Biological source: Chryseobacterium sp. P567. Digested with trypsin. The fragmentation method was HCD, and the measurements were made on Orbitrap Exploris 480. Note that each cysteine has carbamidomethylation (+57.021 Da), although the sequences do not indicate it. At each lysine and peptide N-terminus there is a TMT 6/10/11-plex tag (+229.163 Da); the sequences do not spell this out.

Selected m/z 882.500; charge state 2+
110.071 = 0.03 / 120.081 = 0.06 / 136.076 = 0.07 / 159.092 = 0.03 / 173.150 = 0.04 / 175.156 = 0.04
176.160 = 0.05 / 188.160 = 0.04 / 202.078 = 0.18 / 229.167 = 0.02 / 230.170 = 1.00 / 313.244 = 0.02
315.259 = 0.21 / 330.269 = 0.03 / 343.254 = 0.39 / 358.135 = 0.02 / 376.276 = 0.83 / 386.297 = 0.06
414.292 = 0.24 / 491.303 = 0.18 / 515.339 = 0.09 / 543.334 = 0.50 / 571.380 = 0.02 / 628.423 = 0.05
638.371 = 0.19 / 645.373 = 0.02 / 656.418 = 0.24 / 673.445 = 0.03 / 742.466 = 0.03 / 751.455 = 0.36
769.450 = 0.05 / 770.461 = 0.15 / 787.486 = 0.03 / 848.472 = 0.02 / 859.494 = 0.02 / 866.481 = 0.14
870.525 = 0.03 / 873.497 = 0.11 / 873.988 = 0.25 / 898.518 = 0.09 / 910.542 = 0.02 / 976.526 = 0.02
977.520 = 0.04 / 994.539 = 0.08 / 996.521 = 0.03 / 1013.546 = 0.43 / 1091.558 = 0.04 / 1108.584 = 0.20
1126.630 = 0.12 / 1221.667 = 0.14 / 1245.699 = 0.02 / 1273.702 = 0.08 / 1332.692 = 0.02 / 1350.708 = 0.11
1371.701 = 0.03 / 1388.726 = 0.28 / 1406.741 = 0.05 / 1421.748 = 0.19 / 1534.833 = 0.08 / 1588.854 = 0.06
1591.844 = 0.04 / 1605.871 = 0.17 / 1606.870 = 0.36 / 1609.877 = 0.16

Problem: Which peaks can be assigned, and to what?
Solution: {"y1 +K": 376.276, "y2 +D": 491.303, "y3 +F": 638.371, "y4 +L": 751.455, "y5 +D": 866.481, "y6 +Q": 994.539, "y7 +N": 1108.584, "y8 +L": 1221.667, "y9 +E": 1350.708, "y10 +A": 1421.748, "b1 +L": 343.254, "b2 +A": 414.292, "b3 +E": 543.334, "b4 +L": 656.418, "b5 +N": 770.461, "b6 +Q": 898.518, "b7 +D": 1013.546, "b8 +L": 1126.630, "b9 +F": 1273.702, "b10 +D": 1388.726, "y5-H2O": 848.472, "y6-H2O": 976.526, "y6-NH3": 977.520, "y7-NH3": 1091.558, "y9-H2O": 1332.692, "b7-NH3": 996.521, "b10-NH3": 1371.701, "a1": 315.259, "a2": 386.297, "a3": 515.339, "a4": 628.423, "a5": 742.466, "a6": 870.525, "a9": 1245.699, "precursor-H2O^2": 873.497, "precursor-NH3^2": 873.988, "internal NQD": 358.135, "immonium F": 120.081, "tag ion": 230.170}

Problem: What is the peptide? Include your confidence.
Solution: LAELNQDLFDK
Confidence in the match: 99%

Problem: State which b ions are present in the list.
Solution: b1, b2, b3, b4, b5, b6, b7, b8, b9 and b10.

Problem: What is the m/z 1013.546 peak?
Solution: m/z: 1013.546 | Ion: b7 | Description: the first 7 residues (LAELNQD), charge 1+